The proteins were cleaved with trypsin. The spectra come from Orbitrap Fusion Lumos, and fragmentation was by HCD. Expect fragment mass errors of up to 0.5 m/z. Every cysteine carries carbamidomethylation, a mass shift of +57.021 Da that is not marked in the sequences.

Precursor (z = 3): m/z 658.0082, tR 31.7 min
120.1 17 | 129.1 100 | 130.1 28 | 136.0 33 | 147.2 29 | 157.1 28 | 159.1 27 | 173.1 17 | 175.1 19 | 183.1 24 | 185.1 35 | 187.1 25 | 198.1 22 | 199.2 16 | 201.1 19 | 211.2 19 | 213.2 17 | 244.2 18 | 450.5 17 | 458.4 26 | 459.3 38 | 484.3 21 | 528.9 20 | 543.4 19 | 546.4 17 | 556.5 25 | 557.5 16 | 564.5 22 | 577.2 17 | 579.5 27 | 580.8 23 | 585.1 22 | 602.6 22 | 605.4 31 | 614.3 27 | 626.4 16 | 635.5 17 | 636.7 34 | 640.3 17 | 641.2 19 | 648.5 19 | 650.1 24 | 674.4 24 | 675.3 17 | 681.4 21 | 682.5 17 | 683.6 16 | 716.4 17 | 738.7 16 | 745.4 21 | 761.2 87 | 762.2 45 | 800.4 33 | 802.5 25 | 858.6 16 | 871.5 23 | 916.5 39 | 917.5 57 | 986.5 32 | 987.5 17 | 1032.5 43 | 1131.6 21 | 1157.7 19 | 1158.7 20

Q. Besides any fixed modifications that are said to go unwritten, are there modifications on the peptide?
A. Yes. Modification entry: oxidation on M16.

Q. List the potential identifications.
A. AVRGDDGEADKLAGPM(+15.99)LLK
ID confidence: 99%
Not ruled out: nothing close

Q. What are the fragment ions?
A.
  129.1 y1-H2O
  147.2 y1
  605.4 b12-H2O^2+
  614.3 b6 or b12^2+
  650.1 b13^2+
  674.4 y6
  745.4 y7
  800.4 b8 or b16^2+
  858.6 y8
  871.5 b9
  986.5 b10 or y9

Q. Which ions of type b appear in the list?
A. b9 and b13.

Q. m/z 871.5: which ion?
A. The ion b9 accounts for m/z 871.5: the first 9 residues (AVRGDDGEA), charge 1+.

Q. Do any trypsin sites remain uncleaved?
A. The missed-cleavage count is 2, with no cut after R3 and K11.